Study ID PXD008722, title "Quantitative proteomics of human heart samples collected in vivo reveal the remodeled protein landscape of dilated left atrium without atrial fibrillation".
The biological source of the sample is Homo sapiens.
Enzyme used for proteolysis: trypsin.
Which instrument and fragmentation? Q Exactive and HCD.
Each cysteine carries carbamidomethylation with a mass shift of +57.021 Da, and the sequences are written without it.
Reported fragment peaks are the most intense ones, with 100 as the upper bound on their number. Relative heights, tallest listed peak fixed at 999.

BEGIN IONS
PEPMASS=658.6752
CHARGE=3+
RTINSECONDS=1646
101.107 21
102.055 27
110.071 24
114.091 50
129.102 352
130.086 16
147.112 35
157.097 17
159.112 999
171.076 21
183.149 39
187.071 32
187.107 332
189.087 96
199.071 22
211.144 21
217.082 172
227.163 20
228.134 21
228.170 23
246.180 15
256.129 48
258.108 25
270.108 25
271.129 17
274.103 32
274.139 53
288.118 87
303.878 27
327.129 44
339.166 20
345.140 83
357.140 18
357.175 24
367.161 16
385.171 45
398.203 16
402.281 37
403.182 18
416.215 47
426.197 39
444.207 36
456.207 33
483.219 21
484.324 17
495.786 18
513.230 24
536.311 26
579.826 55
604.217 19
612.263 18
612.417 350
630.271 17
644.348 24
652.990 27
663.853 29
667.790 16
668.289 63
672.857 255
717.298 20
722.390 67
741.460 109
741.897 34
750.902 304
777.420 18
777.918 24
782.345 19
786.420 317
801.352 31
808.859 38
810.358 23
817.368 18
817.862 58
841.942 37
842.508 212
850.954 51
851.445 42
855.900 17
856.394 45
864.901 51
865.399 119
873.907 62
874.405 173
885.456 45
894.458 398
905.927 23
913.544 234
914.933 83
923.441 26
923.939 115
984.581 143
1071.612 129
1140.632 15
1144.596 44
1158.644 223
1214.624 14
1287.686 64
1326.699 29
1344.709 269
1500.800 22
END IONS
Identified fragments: 147.112 y1 +K; 246.180 y2 +V; 402.281 y3 +R; 612.417 y5 +PI; 741.460 y6 +E; 842.508 y7 +T; 913.544 y8 +A; 984.581 y9 +A; 1071.612 y10 +S; 536.311 y10++; 1158.644 y11 +S; 579.826 y11++; 1287.686 y12 +E; 644.348 y12++; 1344.709 y13 +G; 672.857 y13++; 722.390 y14++ +V; 1500.800 y15 +G; 750.902 y15++; 786.420 y16++ +A; 894.458 y18++ +SE; 187.107 b2 +SV; 274.139 b3 +S; 403.182 b4 +E; 129.102 y1-H2O; 130.086 y1-NH3; 228.170 y2-H2O; 1140.632 y11-H2O; 1326.699 y13-H2O; 663.853 y13-H2O++; 741.897 y15-H2O++; 777.420 y16-H2O++; 841.942 y17-H2O++; 885.456 y18-H2O++; 256.129 b3-H2O; 385.171 b4-H2O; 456.207 b5-H2O; 513.230 b6-H2O; 159.112 a2; 157.097 internal-GV; 183.149 internal-PI-CO; 187.071 internal-GE; 189.087 internal-SE-CO; 199.071 internal-SE-H2O; 211.144 internal-PI; 217.082 internal-SE; 228.134 internal-AGV; 258.108 internal-EAG; 270.108 internal-SEA-H2O; 274.103 internal-GES; 288.118 internal-SEA; 345.140 internal-SEAG; 357.175 internal-EAGV; 101.107 imm K; 102.055 imm E; 777.918 y16-H2O++ isotope
Possible sequences:
1. SVSEAGVGESSAATEPIRVK: 99%
Modified residues: none
Chemical formula: C82H140N24O32
Calculated mass: 1973.0065 Da
Cleavages seen: 17 of 19
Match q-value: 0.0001
Species: Homo sapiens
Observed mass: 1973.004 Da
Order not shown by the fragments: S1-V2, P16-I17